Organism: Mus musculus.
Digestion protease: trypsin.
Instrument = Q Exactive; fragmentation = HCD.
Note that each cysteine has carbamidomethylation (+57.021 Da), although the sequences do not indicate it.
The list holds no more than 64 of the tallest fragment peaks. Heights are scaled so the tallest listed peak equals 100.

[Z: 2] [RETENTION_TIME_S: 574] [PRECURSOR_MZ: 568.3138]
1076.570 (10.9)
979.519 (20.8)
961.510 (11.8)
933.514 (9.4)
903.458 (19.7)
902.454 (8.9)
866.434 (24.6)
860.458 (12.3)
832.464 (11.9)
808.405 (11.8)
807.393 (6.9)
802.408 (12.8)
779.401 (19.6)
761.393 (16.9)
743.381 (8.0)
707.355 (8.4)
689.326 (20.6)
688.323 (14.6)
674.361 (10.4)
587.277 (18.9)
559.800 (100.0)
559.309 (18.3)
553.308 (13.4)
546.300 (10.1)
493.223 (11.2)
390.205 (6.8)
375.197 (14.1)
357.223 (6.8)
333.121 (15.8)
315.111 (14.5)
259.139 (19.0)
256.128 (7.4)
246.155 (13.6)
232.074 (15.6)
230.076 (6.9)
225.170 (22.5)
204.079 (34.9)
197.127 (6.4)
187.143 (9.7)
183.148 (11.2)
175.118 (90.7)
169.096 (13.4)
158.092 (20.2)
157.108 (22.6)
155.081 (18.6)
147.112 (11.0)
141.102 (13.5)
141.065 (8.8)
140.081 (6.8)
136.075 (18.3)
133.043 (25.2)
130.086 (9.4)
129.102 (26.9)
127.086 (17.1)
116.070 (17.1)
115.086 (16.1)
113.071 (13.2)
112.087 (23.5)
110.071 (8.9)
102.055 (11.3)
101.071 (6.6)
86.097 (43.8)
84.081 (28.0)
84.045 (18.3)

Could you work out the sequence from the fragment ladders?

For the precursor at m/z 568.3138 in charge state 2+, the neutral mass is 1134.613 Da.

Reading from the C-terminal end, the y series starts at water plus a proton (19.018):
y1 175.118: +156.100 = R
y? 779.401: +604.283 = a stretch that the mass alone does not identify
y? 866.434: +87.033 = S
y? 979.519: +113.085 = L/I
Step from the last y ion to MH+: 156.10 = R

b series read N-terminus first; origin at a proton (1.007):
b? 357.223: +356.216 = a stretch that the mass alone does not identify
b? 674.361: +317.138 = possibly M + W (order not shown)
b? 761.393: +87.032 = S
b? 860.458: +99.065 = V
b? 961.510: +101.052 = T
Interval from the last b ion to the full peptide (MH+ less H2O): 156.10 = R

What the steps support is RLS<gap 317.138>SVTR; they leave the rest open. Read L as L or I.

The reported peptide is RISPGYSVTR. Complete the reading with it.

Gap 317.138 -> PGY (317.138)
The whole peptide comes to 1134.615 Da, against 1134.613 measured.

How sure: 99%
Peak identities:
559.80  parent-NH3²⁺
175.12  y1
86.10  L/I immonium
866.43  y8
112.09  R-NH3 immonium
157.11  y1-H2O
979.52  y9
158.09  y1-NH3
779.40  y7
259.14  y2-NH3
136.08  Y immonium
559.31  parent-H2O²⁺
761.39  b7
860.46  b8
832.46  a8
961.51  b9
674.36  b6
933.51  a9
743.38  b7-H2O
390.21  y7²⁺
357.22  b3